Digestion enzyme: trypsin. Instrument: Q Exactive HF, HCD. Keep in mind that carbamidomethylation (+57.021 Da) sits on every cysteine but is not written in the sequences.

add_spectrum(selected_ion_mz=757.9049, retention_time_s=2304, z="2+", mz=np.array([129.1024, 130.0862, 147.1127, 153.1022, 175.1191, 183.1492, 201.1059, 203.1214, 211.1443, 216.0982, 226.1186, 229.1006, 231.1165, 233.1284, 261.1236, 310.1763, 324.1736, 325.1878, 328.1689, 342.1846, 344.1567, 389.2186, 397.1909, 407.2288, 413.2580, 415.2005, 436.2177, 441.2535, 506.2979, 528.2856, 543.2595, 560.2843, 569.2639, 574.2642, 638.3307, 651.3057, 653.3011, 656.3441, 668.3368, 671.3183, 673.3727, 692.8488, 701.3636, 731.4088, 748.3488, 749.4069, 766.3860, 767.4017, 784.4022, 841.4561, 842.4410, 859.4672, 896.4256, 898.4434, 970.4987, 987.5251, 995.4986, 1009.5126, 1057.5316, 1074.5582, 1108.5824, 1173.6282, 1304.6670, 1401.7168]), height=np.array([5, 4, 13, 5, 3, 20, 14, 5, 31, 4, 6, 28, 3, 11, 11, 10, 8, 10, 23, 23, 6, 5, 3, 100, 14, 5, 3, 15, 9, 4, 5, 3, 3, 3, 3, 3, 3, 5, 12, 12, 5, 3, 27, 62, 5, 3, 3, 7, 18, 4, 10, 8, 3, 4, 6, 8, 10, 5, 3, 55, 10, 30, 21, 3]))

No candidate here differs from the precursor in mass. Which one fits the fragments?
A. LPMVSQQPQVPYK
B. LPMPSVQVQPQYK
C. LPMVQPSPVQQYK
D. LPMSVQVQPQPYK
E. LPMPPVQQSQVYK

A = LPMVSQQPQVPYK. The number of matched b and y ions is 20 for A, 8 for B, 10 for C, 14 for D and 8 for E.

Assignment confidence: 99%
Labelled peaks: 129.10 [y1-H2O]; 130.09 [y1-NH3]; 147.11 [y1]; 183.15 [a2]; 201.11 [int PM-CO]; 203.12 [int MV-CO]; 211.14 [b2]; 216.10 [int SQ]; 226.12 [int QP]; 229.10 [int PM]; 231.12 [int MV]; 233.13 [int PY-CO]; 261.12 [int PY]; 310.18 [y2]; 324.17 [b3-H2O]; 325.19 [int PQV]; 328.17 [int PMV]; 342.18 [b3]; 344.16 [int SQQ]; 389.22 [y3-H2O]; 407.23 [y3]; 413.26 [a4]; 415.20 [int PMVS]; 441.25 [b4]; 506.30 [y4]; 528.29 [b5]; 543.26 [int PMVSQ]; 638.33 [b6-H2O]; 656.34 [b6]; 671.32 [int PMVSQQ]; 692.85 [y12-NH3++]; 701.36 [y12++]; 731.41 [y6]; 766.39 [b7-H2O]; 784.40 [b7]; 842.44 [y7-NH3]; 859.47 [y7]; 970.50 [y8-NH3]; 987.53 [y8]; 1009.51 [b9]; 1057.53 [y9-NH3]; 1074.56 [y9]; 1108.58 [b10]; 1173.63 [y10]; 1304.67 [y11]; 1401.72 [y12]